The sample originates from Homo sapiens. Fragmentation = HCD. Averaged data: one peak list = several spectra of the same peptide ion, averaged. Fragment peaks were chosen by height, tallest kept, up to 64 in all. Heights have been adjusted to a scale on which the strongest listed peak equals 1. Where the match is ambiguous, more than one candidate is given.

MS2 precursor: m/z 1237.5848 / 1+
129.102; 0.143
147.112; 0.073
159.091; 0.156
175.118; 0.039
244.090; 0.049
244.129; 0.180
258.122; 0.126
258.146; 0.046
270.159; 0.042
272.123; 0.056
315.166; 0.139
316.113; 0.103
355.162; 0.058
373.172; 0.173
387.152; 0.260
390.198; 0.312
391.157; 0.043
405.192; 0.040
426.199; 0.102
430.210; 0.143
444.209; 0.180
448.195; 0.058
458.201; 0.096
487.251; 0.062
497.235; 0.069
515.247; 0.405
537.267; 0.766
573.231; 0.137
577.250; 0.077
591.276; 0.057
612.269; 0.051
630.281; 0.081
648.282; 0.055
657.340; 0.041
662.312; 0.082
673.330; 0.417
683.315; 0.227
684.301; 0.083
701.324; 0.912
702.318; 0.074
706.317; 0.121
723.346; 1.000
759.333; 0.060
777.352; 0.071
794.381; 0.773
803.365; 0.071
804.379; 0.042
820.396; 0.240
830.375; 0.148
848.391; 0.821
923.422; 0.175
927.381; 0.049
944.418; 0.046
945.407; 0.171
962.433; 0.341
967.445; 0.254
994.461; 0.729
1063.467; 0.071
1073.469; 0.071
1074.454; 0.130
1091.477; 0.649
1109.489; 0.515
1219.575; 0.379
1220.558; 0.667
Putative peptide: KDAEAWFNEK
Estimated confidence: 0.99
Monoisotopic mass: 1236.5775 Da
Backbone bonds with an ion: 9 of 9
Annotation:
129.102; 0.143 [y1-H2O]
147.112; 0.073 [y1]
159.091; 0.156 [Imm-W]
175.118; 0.039 [?]
244.090; 0.049 [int(NE)]
244.129; 0.180 [b2]
258.122; 0.126 [int(AW)]
258.146; 0.046 [y2-H2O]
270.159; 0.042 [?]
272.123; 0.056 [int(AEA)]
315.166; 0.139 [b3]
316.113; 0.103 [int(DAE)]
355.162; 0.058 [?]
373.172; 0.173 [?]
387.152; 0.260 [int(DAEA)]
390.198; 0.312 [y3]
391.157; 0.043 [int(FNE)]
405.192; 0.040 [int(AWF)]
426.199; 0.102 [?]
430.210; 0.143 [?]
444.209; 0.180 [b4]
448.195; 0.058 [int(WFN)]
458.201; 0.096 [int(AEAW)]
487.251; 0.062 [a5]
497.235; 0.069 [b5-H2O]
515.247; 0.405 [b5]
537.267; 0.766 [y4]
573.231; 0.137 [?]
577.250; 0.077 [?]
591.276; 0.057 [?]
612.269; 0.051 [?]
630.281; 0.081 [?]
648.282; 0.055 [?]
657.340; 0.041 [?]
662.312; 0.082 [?]
673.330; 0.417 [a6]
683.315; 0.227 [b6-H2O]
684.301; 0.083 [b6-NH3]
701.324; 0.912 [b6]
702.318; 0.074 [b6 13C]
706.317; 0.121 [y5-NH3]
723.346; 1.000 [y5]
759.333; 0.060 [?]
777.352; 0.071 [y6-NH3]
794.381; 0.773 [y6]
803.365; 0.071 [?]
804.379; 0.042 [?]
820.396; 0.240 [a7]
830.375; 0.148 [b7-H2O]
848.391; 0.821 [b7]
923.422; 0.175 [y7]
927.381; 0.049 [?]
944.418; 0.046 [b8-H2O]
945.407; 0.171 [b8-NH3]
962.433; 0.341 [b8]
967.445; 0.254 [?]
994.461; 0.729 [y8]
1063.467; 0.071 [?]
1073.469; 0.071 [b9-H2O]
1074.454; 0.130 [b9-NH3]
1091.477; 0.649 [b9]
1109.489; 0.515 [y9]
1219.575; 0.379 [precursor-H2O]
1220.558; 0.667 [precursor-NH3]